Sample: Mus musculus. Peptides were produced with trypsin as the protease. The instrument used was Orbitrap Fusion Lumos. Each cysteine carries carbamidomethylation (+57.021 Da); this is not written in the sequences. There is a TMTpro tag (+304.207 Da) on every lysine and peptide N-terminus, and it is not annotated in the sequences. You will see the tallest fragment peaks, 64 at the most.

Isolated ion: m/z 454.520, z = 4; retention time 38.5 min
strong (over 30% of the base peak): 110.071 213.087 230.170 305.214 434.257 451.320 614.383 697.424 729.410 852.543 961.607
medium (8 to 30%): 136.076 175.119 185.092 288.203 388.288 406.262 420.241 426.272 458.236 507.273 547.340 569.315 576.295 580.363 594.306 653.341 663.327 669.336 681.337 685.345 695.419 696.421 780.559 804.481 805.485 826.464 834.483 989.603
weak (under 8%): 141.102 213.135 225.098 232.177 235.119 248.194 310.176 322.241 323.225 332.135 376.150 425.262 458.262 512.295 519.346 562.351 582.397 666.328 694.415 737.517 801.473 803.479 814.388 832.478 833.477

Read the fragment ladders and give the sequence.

Neutral mass 1814.051 Da (precursor m/z 454.520, 4+).

y ions in order from the C-terminus, measured from water plus a proton (19.018):
y1 451.320: +432.302 = K(+304.21)
y2 614.383: +163.063 = Y
y3 729.410: +115.027 = D
y4 826.464: +97.054 = P
From the final y ion to the whole peptide (MH+): 988.59 = a gap of unknown composition

b series, read from the N-terminus, beginning at a proton (1.007):
b1 737.517: +736.510 = K(+304.21) with the terminal +304.21
b2 852.543: +115.026 = D
b3 989.603: +137.060 = H

Sequence matched: KDHPDYK (theoretical mass 1814.051 Da).

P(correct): 0.99
Labelled peaks: 110.071 immonium H; 136.076 immonium Y; 305.214 intact tag; 376.150 internal PDY; 451.320 y1; 614.383 y2; 729.410 y3; 737.517 b1; 826.464 y4; 852.543 b2; 961.607 a3; 989.603 b3